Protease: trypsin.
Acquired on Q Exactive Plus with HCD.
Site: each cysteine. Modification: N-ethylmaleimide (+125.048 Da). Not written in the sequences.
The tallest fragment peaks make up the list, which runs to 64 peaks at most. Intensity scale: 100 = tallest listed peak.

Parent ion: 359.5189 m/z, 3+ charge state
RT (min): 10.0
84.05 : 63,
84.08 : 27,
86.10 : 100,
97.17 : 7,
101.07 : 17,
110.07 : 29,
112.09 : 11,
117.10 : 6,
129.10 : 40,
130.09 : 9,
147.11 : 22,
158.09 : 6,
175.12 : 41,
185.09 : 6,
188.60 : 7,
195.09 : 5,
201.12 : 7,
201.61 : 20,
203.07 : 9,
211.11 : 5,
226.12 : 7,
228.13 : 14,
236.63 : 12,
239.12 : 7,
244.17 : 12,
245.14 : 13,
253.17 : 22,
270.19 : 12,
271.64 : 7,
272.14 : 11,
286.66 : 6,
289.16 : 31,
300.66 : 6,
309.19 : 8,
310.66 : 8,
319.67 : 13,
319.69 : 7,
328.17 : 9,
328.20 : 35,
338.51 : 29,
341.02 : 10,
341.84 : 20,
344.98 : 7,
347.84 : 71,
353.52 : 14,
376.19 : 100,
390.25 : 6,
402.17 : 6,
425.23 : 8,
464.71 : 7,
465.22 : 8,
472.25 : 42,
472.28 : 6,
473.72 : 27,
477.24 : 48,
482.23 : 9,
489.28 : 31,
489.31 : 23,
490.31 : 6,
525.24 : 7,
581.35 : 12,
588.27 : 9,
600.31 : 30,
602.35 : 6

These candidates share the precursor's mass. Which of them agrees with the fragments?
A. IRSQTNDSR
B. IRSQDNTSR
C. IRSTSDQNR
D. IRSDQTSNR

The answer is IRSDQTSNR, option D. Count of matched b and y ions: 3 for A, 7 for B, 4 for C and 12 for D.

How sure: secure
Identified fragments:
175.12  y1
289.16  y2
376.19  y3
188.60  y3++
477.24  y4
239.12  y4++
482.23  y8++
270.19  b2
472.25  b4
236.63  b4++
600.31  b5
300.66  b5++
158.09  y1-NH3
272.14  y2-NH3
588.27  y5-NH3
473.72  y8-NH3++
253.17  b2-NH3
353.52  p-H2O+++
203.07  int(SD)
84.05  immonium Q-NH3
86.10  immonium L/I
101.07  immonium Q
112.09  immonium R-NH3